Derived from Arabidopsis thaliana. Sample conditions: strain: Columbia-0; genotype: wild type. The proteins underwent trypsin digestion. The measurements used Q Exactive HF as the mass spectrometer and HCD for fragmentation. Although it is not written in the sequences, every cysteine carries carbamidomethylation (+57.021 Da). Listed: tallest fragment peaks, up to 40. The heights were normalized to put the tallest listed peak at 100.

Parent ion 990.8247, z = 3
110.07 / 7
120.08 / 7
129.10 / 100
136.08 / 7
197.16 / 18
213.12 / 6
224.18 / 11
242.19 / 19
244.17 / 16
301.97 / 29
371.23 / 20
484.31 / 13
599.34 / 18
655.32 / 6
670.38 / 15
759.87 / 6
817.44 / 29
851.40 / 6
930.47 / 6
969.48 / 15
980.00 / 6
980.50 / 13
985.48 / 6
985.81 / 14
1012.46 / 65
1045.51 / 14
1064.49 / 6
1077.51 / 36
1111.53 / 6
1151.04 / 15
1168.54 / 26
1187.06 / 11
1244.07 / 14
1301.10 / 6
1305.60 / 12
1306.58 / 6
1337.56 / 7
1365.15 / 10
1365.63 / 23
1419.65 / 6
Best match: KIEIDAFPTLM(+15.99)LYNHGVPMEYYGPR - high, 99%
Modifications: oxidation on M11
Formula: C137H204N32O38S2
Theoretical neutral mass: 2969.4456 Da
Explained intensity: 58%
Cleavages seen: 12 of 24
Measured neutral mass: 2969.452 Da
Peak assignments: 110.07 is imm H; 120.08 is imm F; 136.08 is imm Y; 224.18 is b2-H2O+; 242.19 is b2+; 371.23 is b3+; 484.31 is b4+; 599.34 is b5+; 655.32 is y5+; 670.38 is b6+; 817.44 is b7+; 930.47 is b16++; 969.48 is precursor-CH4SO+++; 980.00 is b17++; 1012.46 is y8+; 1045.51 is y18-CH4SO++; 1077.51 is y18++; 1111.53 is y9+; 1151.04 is y19++; 1168.54 is y10+; 1244.07 is y21++; 1305.60 is y11+; 1365.15 is y23++; 1419.65 is y12+